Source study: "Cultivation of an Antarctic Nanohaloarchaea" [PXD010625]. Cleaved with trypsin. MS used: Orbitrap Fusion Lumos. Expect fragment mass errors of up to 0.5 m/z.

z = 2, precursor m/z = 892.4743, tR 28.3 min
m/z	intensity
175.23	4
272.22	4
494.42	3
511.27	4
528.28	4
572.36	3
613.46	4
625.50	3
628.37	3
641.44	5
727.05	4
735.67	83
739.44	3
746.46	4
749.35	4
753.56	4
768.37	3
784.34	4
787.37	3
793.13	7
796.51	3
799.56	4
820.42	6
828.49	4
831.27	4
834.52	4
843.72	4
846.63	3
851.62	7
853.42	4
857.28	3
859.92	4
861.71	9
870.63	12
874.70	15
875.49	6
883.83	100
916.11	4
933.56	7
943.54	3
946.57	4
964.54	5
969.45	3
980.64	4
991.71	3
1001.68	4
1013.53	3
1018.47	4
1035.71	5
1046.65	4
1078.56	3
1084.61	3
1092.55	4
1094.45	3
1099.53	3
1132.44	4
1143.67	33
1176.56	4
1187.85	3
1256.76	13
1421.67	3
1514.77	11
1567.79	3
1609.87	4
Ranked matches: {"QADGRIPIIAGTGGNSTR": 0.99}
Modified residues: none; Explained intensity: 67%; Cleavages seen: 12 of 17; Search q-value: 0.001; Measured neutral mass: 1782.934 Da
Peaks accounted for: y1 (175.23), y8 (749.35), y9 (820.42), y10 (933.56), y11 (1046.65), y12 (1143.67), y12^2+ (572.36), y13 (1256.76), y15^2+ (735.67), y16^2+ (793.13), y17^2+ (828.49), b5 (528.28), b6 (641.44), b8 (851.62), b9 (964.54), b10 (1035.71), b11 (1092.55), b15 (1421.67), b17 (1609.87), y16-NH3 (1567.79), b5-NH3 (511.27), b8-NH3 (834.52), b9-H2O (946.57), b10-NH3 (1018.47), b12-NH3 (1176.56), a6 (613.46), p-H2O^2+ (883.83)